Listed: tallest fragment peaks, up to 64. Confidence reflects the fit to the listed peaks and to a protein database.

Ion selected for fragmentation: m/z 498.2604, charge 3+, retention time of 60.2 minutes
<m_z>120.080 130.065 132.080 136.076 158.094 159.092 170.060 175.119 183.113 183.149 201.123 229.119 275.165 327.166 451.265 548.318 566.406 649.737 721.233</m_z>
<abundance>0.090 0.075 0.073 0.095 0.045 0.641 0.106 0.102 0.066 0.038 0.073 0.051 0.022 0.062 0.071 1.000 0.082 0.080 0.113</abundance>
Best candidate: EVVTC[Carbamidomethyl]GLWPLYR - 90%
Elemental formula: C69H105N17O18S
Mass error: +3.3 ppm
Cleavages seen: 4 of 11
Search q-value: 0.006
From protein: Pyruvate ferredoxin/flavodoxin oxidoreductase (TPE_0803, S6A867)
Protein positions: 1096-1107
Precursor neutral mass: 1491.759 Da
Residues whose order the peaks leave open: E1-V2, V3-W8, L10-Y11
Matched peaks:
immonium Y: 136.076
y1-NH3: 158.094
immonium W: 159.092
y1: 175.119
a2: 201.123
b2: 229.119
y3: 451.265
y4: 548.318

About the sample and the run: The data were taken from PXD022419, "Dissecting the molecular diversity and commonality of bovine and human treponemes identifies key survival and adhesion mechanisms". Sample conditions: organism: Treponema pedis; material: cell pellet. Proteins were proteolysed with trypsin. Mass spectrometer: Q Exactive.